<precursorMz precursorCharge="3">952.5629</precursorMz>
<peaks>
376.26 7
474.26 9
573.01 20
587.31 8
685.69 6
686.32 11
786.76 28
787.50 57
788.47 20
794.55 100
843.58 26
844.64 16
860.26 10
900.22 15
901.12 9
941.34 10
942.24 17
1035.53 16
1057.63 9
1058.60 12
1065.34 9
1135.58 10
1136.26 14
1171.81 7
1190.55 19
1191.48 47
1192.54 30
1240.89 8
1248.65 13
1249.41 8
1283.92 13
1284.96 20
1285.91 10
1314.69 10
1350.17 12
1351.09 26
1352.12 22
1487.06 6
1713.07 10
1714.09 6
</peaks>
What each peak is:
| m/z | ion |
|---|---|
| 843.58 | y8+ |
| 1057.63 | y10+ +TL |
| 1283.92 | y12+ +LL |
| 1035.53 | y17++ |
| 1135.58 | y19++ +AE |
| 1248.65 | y21++ +LI |
| 474.26 | b2+ +[+229.1629]-ML |
| 587.31 | b3+ +I |
| 787.50 | b5+ +AE |
| 573.01 | b6++ +K[+229.1629] |
| 686.32 | b8++ +PE |
| 900.22 | b12++ |
| 1284.96 | b20++ |
| 1191.48 | y20++ or b18-NH3++ |
| 788.47 | b5+ M+1 |
| 844.64 | y8+ M+1 |
Leading candidate: [+229.1629]-MLIAEK[+229.1629]PESDLLTLNLGTVALR
Reliability: very strong, 99%
Formula: C122[13C]8H225N29[15N]2O37S | Matched intensity: 44% | Cleavages seen: 10 of 21 | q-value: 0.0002 | Protein's organism: Paratrimastix pyriformis | Observed mass: 2854.667 Da | Order taken from the database: A4-E5, P7-E8, S9-D10, T13-L14, N15-A20, L21-R22

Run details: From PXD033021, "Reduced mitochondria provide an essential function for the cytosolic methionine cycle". In terms of species, the sample is from Paratrimastix pyriformis. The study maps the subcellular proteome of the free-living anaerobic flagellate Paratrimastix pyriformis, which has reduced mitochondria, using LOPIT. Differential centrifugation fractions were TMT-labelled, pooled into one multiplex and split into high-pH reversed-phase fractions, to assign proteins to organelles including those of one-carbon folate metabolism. The sample: material: cells; tmt channels: differential centrifugation subcellular fractions (LOPIT). The proteins underwent trypsin digestion. The instrument in this experiment was Orbitrap Fusion; ions were fragmented by CID. MS2 resolution: low (0.5 m/z tolerance).